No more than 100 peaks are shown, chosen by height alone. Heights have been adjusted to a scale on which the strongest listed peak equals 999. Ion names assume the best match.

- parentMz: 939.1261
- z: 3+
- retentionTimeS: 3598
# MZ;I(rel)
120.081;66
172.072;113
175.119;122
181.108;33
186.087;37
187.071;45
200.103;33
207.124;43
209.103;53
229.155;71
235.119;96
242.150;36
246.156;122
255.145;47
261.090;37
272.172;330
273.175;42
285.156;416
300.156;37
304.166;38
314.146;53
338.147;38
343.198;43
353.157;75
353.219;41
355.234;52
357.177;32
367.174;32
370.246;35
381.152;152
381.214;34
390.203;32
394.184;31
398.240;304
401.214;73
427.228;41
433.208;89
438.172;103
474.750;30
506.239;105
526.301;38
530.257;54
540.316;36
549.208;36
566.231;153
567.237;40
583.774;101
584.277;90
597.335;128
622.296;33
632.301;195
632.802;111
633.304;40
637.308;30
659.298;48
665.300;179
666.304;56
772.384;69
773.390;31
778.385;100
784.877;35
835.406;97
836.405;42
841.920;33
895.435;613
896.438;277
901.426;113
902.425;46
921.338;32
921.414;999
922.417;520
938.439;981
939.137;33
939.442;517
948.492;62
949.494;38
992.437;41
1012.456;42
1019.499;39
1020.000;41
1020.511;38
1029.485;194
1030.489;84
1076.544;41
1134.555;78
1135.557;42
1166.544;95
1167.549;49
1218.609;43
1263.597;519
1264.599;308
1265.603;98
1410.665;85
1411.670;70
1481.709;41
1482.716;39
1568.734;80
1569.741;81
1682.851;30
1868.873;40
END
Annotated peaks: 175.119 -> y1 +R; 272.172 -> y2 +P; 401.214 -> y3 +E; 530.257 -> y4 +E; 659.298 -> y5 +E; 772.384 -> y6 +L; 901.426 -> y7 +E; 1029.485 -> y8 +Q; 1166.544 -> y9 +H; 583.774 -> y9^2; 1263.597 -> y10 +P; 632.301 -> y10^2; 1410.665 -> y11 +F; 1481.709 -> y12 +A; 1568.734 -> y13 +S; 784.877 -> y13^2; 1019.499 -> y18^2; 381.152 -> b3 +[Carbamyl]-EAH; 438.172 -> b4 +G; 566.231 -> b5 +Q; 665.300 -> b6 +V; 778.385 -> b7 +L; 835.406 -> b8 +G; 948.492 -> b9 +L; 474.750 -> b9^2; 1134.555 -> b11 +GE; 255.145 -> y2-NH3; 1012.456 -> y8-NH3; 506.239 -> y8-H2O^2; 549.208 -> b5-NH3; 353.157 -> a3; 637.308 -> a6; 181.108 -> internal AH-CO; 186.087 -> internal GQ; 187.071 -> internal GE; 207.124 -> internal PH-CO; 209.103 -> internal AH; 235.119 -> internal PH; 285.156 -> internal GQV; 300.156 -> internal LGE; 357.177 -> internal GLGE; 394.184 -> internal AHGQ; 398.240 -> internal GQVL; 120.081 -> imm. F; 273.175 -> y2 iso1; 567.237 -> b5 iso1; 584.277 -> y9^2 iso1; 632.802 -> y10^2 iso1; 633.304 -> y10^2 iso2; 666.304 -> b6 iso1; 773.390 -> y6 iso1; 836.405 -> b8 iso1; 902.425 -> y7 iso1; 949.494 -> b9 iso1; 1020.000 -> y18^2 iso1; 1030.489 -> y8 iso1; 1135.557 -> b11 iso1; 1167.549 -> y9 iso1; 1264.599 -> y10 iso1; 1265.603 -> y10 iso2; 1411.670 -> y11 iso1; 1482.716 -> y12 iso1; 1569.741 -> y13 iso1
Call: [Carbamyl]-EAHGQVLGLGELSAFPHQELEEEPR
Posterior probability: 99%
Theoretical neutral mass: 2814.3573 Da
Precursor error: -0.3 ppm
Intensity explained: 53%
Protein match: Ras-related protein Rab-44 (RAB44, Q7Z6P3)
Residues: 651-675
Order not fixed by the main ion series: E1-H3, G10-E11

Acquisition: The sample analysed here came from Homo sapiens. Recorded for this sample: clinical group: histologically normal; time: adult; material: monocytes; extract: basic reversed-phase peptide fractionation; method: basic reversed-phase fractionation, LTQ Orbitrap Elite; fraction: 09. Digestion of the proteins employed trypsin. The fragmentation method was HCD.